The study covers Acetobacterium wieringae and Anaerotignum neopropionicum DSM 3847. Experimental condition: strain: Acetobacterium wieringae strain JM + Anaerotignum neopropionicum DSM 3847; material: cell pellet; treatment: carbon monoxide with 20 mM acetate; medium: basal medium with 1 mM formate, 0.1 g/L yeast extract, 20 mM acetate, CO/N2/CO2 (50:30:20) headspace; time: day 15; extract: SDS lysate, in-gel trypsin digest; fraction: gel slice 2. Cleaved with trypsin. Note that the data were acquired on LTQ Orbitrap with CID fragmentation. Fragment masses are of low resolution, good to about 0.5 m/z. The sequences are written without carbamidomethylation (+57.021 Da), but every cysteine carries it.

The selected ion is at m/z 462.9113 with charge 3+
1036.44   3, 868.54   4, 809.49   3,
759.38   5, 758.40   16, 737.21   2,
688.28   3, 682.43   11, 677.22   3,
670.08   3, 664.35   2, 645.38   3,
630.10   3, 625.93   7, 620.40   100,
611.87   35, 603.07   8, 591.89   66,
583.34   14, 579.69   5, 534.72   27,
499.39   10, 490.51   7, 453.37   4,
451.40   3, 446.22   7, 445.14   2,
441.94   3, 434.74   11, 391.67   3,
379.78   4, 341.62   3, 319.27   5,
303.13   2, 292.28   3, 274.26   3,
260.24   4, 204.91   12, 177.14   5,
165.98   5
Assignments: [(260.24, "y_2 +LK"), (446.22, "y_3 +W"), (583.34, "y_4 +H"), (292.28, "y_4(2+)"), (682.43, "y_5 +V"), (868.54, "y_7 +SV"), (434.74, "y_7(2+)"), (499.39, "y_8(2+) +E"), (534.72, "y_9(2+) +A"), (591.89, "y_10(2+) +N"), (620.40, "y_11(2+) +G"), (319.27, "b_3 +FGN"), (664.35, "y_5-H2O"), (688.28, "b_7-NH3"), (177.14, "a_2")]
Sequence: FGNAESVVHWLK [99%]
Mods: none; Formula: C65H95N17O17; Calculated monoisotopic mass: 1385.7092 Da; Precursor error: +2.1 ppm; Backbone bonds with an ion: 9 of 11; Precursor neutral mass: 1385.712 Da